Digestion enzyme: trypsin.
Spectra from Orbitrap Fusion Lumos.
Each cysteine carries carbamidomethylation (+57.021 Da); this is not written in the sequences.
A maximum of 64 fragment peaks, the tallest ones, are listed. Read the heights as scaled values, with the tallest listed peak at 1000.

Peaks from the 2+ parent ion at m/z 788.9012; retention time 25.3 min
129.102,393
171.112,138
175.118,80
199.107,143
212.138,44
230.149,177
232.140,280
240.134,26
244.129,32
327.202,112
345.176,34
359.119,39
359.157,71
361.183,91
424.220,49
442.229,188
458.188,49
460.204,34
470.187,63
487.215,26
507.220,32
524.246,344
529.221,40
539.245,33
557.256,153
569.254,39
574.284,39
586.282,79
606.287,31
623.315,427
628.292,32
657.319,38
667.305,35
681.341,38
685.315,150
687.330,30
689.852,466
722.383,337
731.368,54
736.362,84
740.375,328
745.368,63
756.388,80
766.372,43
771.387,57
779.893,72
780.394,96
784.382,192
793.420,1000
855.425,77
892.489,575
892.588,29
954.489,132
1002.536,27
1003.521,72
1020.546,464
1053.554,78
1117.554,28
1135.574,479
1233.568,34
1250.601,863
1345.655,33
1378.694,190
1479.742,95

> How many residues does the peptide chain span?
Peptide length = 14 residues.

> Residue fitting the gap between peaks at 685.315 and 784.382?
Spacing 99.067 -> valine (V), residue mass 99.068.

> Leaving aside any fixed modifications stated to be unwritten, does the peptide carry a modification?
Nope.

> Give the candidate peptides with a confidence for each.
PTKDDQVAVVYEGR
Reliability: 99%

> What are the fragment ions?
793.420 is y7, 1250.601 is y11, 892.489 is y8, 1135.574 is y10, 689.852 is y12++, 1020.546 is y9, 623.315 is y5, 524.246 is y4, 722.383 is y6, 740.375 is y13++, 232.140 is y2, 784.382 is b7, 1378.694 is y12, 442.229 is b4, 230.149 is internal TK, 557.256 is b5, 685.315 is b6, 199.107 is b2, 171.112 is a2, 954.489 is b9, 327.202 is b3, 780.394 is precursor-NH3++, 1479.742 is y13, 361.183 is y3, 756.388 is a7, 175.118 is y1, 1053.554 is b10, 855.425 is b8, 779.893 is precursor-H2O++, 1003.521 is y9-NH3, 359.157 is internal KDD, 731.368 is y13-H2O++, 458.188 is internal DDQV, 424.220 is b4-H2O, 212.138 is internal TK-H2O, 766.372 is b7-H2O, 359.119 is internal DDQ, 657.319 is a6, 681.341 is y12-NH3++, 667.305 is b6-H2O, 460.204 is internal TKDD, 1233.568 is y11-NH3, 345.176 is internal TKD, 1345.655 is b12, 539.245 is b5-H2O, 244.129 is internal KD, 507.220 is y4-NH3, 606.287 is y5-NH3, 1117.554 is y10-H2O, 1002.536 is y9-H2O, 487.215 is internal KDDQ

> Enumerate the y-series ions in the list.
y1, y2, y3, y4, y5, y6, y7, y8, y9, y10, y11, y12 and y13.

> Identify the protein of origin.
Peptidyl-prolyl cis-trans isomerase (CUC04_07045, A0A2G9IHU6), residues 218 to 231; it is shared, with other genes numbering 12.